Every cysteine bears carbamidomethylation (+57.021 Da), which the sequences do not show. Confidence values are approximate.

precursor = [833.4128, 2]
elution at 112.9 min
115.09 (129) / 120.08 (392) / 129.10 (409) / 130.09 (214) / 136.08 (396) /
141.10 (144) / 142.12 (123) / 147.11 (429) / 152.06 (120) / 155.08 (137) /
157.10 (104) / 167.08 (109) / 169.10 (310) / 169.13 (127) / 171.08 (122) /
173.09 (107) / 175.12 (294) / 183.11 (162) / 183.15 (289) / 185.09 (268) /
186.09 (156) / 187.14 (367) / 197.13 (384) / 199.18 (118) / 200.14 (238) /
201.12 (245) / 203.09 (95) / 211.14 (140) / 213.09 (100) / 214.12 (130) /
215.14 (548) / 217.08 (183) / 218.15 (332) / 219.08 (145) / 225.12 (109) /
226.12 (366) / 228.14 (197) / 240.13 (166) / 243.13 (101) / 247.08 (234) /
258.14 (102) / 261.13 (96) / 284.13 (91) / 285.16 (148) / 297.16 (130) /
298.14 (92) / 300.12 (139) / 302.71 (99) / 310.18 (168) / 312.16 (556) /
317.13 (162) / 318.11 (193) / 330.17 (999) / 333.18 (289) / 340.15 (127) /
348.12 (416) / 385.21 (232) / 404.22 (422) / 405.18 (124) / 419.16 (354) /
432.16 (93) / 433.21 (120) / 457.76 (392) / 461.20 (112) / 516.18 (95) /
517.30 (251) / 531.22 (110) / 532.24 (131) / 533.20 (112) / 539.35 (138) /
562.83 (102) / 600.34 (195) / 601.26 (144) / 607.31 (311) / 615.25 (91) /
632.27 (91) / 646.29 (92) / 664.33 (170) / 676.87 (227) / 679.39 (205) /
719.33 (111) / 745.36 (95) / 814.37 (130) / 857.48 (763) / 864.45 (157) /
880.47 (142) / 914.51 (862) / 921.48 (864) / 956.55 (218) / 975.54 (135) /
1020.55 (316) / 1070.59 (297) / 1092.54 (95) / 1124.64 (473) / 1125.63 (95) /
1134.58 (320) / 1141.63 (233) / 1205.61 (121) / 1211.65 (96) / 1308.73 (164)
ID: ITDMANVGSLM[+15.9949]IADAK, very high
Modifications: oxidation on M11
Molecular formula: C69H120N18O25S2
Calculated mass: 1664.8113 Da
Share of listed intensity explained: 51%
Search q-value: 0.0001
Organism: Caenorhabditis elegans
Precursor neutral mass: 1664.811 Da
Fragment matches: 147.11 y1 +K; 218.15 y2 +A; 333.18 y3 +D; 404.22 y4 +A; 517.30 y5 +I; 664.33 y6 +M[+15.9949]; 864.45 y8 +SL; 921.48 y9 +G; 1020.55 y10 +V; 1134.58 y11 +N; 1205.61 y12 +A; 215.14 b2 +IT; 330.17 b3 +D; 461.20 b4 +M; 532.24 b5 +A; 646.29 b6 +N; 745.36 b7 +V; 129.10 y1-H2O; 130.09 y1-NH3; 200.14 y2-H2O; 201.12 y2-NH3; 857.48 y9-CH4SO; 956.55 y10-CH4SO; 1070.59 y11-CH4SO; 1141.63 y12-CH4SO; 197.13 b2-H2O; 312.16 b3-H2O; 187.14 a2; 433.21 a4; 240.13 internal GSL-H2O; 258.14 internal GSL; 285.16 internal ANV; 317.13 internal MAN; 318.11 internal DMA; 348.12 internal TDM; 405.18 internal GSLM[+15.9949]; 419.16 internal TDMA; 432.16 internal DMAN

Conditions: Organisms in this study: Caenorhabditis elegans and Homo sapiens. Enzyme used for proteolysis: trypsin. Instrument = Q Exactive HF; fragmentation = HCD.